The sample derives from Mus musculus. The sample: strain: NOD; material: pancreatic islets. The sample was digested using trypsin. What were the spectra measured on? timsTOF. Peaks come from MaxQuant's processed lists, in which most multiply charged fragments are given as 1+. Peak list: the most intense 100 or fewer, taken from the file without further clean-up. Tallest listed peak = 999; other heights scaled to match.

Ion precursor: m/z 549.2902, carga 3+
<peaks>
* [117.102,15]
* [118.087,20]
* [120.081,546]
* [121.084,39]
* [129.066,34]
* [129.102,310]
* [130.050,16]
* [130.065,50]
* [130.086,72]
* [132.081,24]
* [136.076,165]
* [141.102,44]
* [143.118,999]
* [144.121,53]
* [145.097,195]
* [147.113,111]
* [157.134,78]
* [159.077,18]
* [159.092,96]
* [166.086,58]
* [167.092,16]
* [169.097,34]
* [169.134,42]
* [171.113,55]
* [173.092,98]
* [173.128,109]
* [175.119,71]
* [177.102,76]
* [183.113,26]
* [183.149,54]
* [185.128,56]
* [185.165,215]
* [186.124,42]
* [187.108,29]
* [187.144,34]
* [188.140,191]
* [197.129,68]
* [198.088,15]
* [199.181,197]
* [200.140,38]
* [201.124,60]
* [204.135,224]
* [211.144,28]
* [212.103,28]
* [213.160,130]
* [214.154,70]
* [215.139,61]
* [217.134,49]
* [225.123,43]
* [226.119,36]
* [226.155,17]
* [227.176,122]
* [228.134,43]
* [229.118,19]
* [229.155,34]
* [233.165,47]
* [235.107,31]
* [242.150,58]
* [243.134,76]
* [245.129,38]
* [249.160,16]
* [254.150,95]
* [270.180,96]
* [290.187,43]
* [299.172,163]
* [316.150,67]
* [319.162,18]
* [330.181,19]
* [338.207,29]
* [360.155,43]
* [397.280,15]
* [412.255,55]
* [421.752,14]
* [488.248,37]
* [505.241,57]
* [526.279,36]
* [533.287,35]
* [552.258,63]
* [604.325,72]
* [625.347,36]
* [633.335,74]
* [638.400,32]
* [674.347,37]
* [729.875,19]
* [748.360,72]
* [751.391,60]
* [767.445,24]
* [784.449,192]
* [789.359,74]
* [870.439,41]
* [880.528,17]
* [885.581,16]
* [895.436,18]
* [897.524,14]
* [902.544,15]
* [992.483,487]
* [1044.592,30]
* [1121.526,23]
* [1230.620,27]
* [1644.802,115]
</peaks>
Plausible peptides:
* [+57.0215]-LQLLEPFDKWDGK (prob. 0.90)
Mods: carbamidomethylation on the N-terminus; Chemical formula: C77H116N18O22; Monoisotopic mass: 1644.8512 Da; Precursor error: -1.4 ppm; Matched intensity: 56%; Cleavages seen: 12 of 12; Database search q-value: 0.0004; Protein match: Aconitate hydratase, mitochondrial (Aco2, Q99KI0); Precursor neutral mass: 1644.849 Da
Peak identities: F immonium (120.081), F immonium M+1 (121.084), y1-H2O (129.102), y1-NH3 (130.086), a1 (143.118), a1 M+1 (144.121), y1 (147.113), W immonium (159.092), b1 (171.113), y2-H2O (186.124), y2-NH3 (187.108), int. LL-CO (199.181), y2 (204.135), int. QL-CO (214.154), int. LE-CO (215.139), int. PF-CO (217.134), int. LE-H2O (225.123), int. LL (227.176), int. QL (242.150), int. LE (243.134), int. PF (245.129), b2 (299.172), y3 (319.162), int. PFD (360.155), b3 (412.255), int. PFDK (488.248), y4 (505.241), y9-H2O 2+ (552.258), y5 (633.335), y11 2+ (674.347), y6 (748.360), int. PFDKWD (789.359), y7 (895.436), y8 (992.483), y9 (1121.526)